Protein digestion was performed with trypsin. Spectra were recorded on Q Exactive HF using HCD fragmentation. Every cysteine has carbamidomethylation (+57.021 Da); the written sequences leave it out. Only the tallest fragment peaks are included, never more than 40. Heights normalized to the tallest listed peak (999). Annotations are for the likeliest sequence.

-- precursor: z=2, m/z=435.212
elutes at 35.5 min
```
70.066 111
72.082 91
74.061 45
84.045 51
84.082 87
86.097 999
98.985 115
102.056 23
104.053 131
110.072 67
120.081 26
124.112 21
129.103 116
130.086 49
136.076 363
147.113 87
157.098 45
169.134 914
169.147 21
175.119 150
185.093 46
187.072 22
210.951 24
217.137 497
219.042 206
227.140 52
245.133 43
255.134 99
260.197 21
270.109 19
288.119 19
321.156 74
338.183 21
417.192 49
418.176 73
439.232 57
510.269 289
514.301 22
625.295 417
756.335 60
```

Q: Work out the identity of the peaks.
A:
175.119  y1+ +R
338.183  y2+ +Y
439.232  y3+ +T
510.269  y4+ +A
625.295  y5+ +D
756.335  y6+ +M
245.133  b2+ +LM
321.156  y2-NH3+
217.137  a2+
187.072  int(DA)
270.109  int(DAT-H2O)
288.119  int(DAT)
74.061  T immonium
86.097  L/I immonium
104.053  M immonium
136.076  Y immonium

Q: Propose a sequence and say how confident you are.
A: LMDATYR, confident

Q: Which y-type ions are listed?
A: y1, y2, y3, y4, y5 and y6.

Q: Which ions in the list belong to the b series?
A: b2.

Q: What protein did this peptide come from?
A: Mitochondrial fission process protein 1 (bs13c01.y1, Q9VX02), residues 154 to 160.

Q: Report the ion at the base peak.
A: What appears at m/z 86.097 is L/I immonium, namely the immonium ion of leucine or isoleucine.